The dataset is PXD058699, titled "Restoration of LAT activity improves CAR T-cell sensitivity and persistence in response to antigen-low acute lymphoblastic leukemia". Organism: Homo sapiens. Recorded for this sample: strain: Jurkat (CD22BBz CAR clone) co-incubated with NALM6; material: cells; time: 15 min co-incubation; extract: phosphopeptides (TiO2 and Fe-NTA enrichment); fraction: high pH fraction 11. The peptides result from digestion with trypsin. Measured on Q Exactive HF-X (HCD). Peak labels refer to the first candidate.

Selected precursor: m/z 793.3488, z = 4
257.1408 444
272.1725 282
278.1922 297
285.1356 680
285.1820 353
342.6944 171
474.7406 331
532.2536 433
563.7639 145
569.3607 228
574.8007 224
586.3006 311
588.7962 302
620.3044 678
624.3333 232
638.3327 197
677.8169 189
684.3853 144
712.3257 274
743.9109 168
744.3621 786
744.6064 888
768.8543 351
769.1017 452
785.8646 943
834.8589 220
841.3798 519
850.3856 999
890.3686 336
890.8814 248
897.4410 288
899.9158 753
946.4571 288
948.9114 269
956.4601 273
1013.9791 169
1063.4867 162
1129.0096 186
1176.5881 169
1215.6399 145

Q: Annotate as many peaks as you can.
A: 278.1922 = y2 | 569.3607 = y4 | 285.1820 = y4^2 | 684.3853 = y5 | 342.6944 = y5^2 | 285.1356 = b2 | 586.3006 = b5 | 474.7406 = b8^2 | 1063.4867 = b9 | 532.2536 = b9^2 | 1176.5881 = b10 | 588.7962 = b10^2 | 638.3327 = b11^2 | 563.7639 = y9-98^2 | 620.3044 = y10-98^2 | 677.8169 = y11-98^2 | 834.8589 = y13-98^2 | 948.9114 = y15-98^2 | 257.1408 = a2 | 768.8543 = p-98^4 | 769.1017 = p-98^4 isotope

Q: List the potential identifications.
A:
* HFSTLK[+4.0251]DDDLVEFS[+79.9663]DLES[+79.9663]EDDER[+6.0201]PR[+6.0201], probability 0.99

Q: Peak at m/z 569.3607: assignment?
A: The peak at m/z 569.3607 comes from y4, that is, the last 4 residues (ERPR), charge 1+.

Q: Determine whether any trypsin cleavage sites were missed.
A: There are none.

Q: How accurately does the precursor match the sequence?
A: A theoretical m/z of 793.3449 puts the error at +4.9 ppm.

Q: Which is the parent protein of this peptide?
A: Chromodomain-helicase-DNA-binding protein 8 (CHD8, Q9HCK8), residues 1407 to 1431.